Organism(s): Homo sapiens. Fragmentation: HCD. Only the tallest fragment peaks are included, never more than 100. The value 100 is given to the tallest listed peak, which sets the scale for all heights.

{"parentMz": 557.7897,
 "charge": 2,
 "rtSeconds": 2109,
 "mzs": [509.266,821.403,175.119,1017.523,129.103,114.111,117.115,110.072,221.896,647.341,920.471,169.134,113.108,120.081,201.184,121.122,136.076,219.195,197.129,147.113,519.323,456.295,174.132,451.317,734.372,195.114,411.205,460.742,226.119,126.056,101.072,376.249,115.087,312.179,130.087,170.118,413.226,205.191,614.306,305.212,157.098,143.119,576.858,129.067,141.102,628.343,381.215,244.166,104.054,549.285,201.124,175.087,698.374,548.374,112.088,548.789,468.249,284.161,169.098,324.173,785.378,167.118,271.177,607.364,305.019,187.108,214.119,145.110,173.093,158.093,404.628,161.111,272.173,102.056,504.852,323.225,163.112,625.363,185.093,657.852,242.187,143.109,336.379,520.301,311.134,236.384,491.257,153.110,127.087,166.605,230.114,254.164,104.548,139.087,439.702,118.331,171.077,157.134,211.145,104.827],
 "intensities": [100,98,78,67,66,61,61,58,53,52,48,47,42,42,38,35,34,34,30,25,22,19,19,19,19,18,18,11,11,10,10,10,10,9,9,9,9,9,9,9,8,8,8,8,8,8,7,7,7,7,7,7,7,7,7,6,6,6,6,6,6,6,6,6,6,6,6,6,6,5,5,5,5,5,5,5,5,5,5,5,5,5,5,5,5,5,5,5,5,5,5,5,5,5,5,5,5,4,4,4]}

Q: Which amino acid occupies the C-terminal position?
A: Arginine, written R.

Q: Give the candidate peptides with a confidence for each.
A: PPVSSPHTHR
Estimated confidence: very strong

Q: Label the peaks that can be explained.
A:
175.12: y1
312.18: y2
413.23: y3
647.34: y5
324.17: y5++
734.37: y6
821.40: y7
411.21: y7++
920.47: y8
460.74: y8++
1017.52: y9
509.27: y9++
195.11: b2
381.22: b4
468.25: b5
158.09: y1-NH3
167.12: a2
548.79: parent-H2O++
549.29: parent-NH3++
284.16: internal PVS
110.07: immonium H
112.09: immonium R-NH3

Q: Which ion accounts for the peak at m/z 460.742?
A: That peak, m/z 460.742, is y8++: the last 8 residues (VSSPHTHR), charge 2+.

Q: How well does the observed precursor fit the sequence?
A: A theoretical m/z of 557.7912 puts the error at -2.8 ppm.

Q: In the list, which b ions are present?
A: b2, b4 and b5.